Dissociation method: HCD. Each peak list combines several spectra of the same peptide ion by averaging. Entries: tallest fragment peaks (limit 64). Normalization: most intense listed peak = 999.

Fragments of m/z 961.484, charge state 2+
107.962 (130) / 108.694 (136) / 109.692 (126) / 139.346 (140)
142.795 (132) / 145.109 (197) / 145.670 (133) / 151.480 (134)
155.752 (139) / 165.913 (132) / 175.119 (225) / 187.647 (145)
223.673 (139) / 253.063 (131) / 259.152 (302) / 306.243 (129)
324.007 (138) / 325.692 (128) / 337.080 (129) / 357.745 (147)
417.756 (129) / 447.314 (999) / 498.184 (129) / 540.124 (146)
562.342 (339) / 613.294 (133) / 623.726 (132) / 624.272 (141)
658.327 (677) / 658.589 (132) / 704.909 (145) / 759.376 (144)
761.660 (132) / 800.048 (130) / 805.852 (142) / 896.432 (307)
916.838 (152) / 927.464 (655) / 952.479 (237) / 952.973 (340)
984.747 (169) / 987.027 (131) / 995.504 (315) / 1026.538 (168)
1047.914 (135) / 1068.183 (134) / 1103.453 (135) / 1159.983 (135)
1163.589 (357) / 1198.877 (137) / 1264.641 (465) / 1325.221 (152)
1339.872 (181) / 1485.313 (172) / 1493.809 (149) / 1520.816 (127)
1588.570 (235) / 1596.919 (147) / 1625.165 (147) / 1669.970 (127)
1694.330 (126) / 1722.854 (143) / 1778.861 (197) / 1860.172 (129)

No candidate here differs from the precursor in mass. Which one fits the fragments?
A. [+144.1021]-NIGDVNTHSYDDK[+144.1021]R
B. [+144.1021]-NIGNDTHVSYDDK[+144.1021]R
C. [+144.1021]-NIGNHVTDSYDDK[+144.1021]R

B, which is [+144.1021]-NIGNDTHVSYDDK[+144.1021]R. Ion matches (b and y): 6 for A, 12 for B and 6 for C.

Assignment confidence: confident
Assignments: 145.109 intact tag; 175.119 y1; 259.152 b1; 447.314 y2; 562.342 y3; 658.327 b5; 759.376 b6; 896.432 b7; 927.464 y6; 952.479 precursor-18^2; 952.973 precursor-17^2; 995.504 b8; 1026.538 y7; 1163.589 y8; 1264.641 y9